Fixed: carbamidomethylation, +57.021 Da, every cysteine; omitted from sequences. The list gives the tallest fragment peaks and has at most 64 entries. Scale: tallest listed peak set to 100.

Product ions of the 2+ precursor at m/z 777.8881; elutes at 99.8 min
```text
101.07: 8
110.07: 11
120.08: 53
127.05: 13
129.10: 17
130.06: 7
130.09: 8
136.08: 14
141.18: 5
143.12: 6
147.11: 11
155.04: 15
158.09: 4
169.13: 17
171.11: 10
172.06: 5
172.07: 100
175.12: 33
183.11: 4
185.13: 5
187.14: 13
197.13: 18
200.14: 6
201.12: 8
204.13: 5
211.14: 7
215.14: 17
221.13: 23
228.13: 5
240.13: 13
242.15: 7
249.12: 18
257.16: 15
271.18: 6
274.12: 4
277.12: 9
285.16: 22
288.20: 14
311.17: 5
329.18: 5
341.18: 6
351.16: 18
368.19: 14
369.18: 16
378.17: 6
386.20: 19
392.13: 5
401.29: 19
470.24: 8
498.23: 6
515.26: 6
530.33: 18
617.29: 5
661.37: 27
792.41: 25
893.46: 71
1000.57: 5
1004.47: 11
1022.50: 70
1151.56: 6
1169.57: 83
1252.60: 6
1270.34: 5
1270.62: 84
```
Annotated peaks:
175.12  y1+
288.20  y2+
401.29  y3+
530.33  y4+
661.37  y5+
792.41  y6+
893.46  y7+
1022.50  y8+
1169.57  y9+
1270.62  y10+
172.07  b2+
285.16  b3+
386.20  b4+
158.09  y1-NH3+
271.18  y2-NH3+
1151.56  y9-H2O+
1252.60  y10-H2O+
155.04  b2-NH3+
368.19  b4-H2O+
369.18  b4-NH3+
515.26  b5-H2O+
257.16  a3+
187.14  int(IT-CO)
197.13  int(IT-H2O)
200.14  int(NI-CO)
215.14  int(IT)
221.13  int(TF-CO)
228.13  int(NI)
249.12  int(TF)
277.12  int(FE)
311.17  int(NIT-H2O)
329.18  int(NIT)
378.17  int(TFE)
392.13  int(MME)
120.08  Imm-F
Matches:
1) GNITFETMMEILR	99%
Formula: C67H111N17O21S2
Monoisotopic mass: 1553.7582 Da
Precursor mass error: +2.2 ppm
Share of listed intensity explained: 77%
Source protein: Secernin-3 (SCRN3, Q0VDG4)
Protein positions: 252-264

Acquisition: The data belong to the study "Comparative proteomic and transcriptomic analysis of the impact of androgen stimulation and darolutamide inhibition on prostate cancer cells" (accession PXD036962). organism=Homo sapiens. Experimental condition: strain: VCaP; material: prostate cancer cell line. The protease here was trypsin. Setup: Q Exactive Plus, HCD.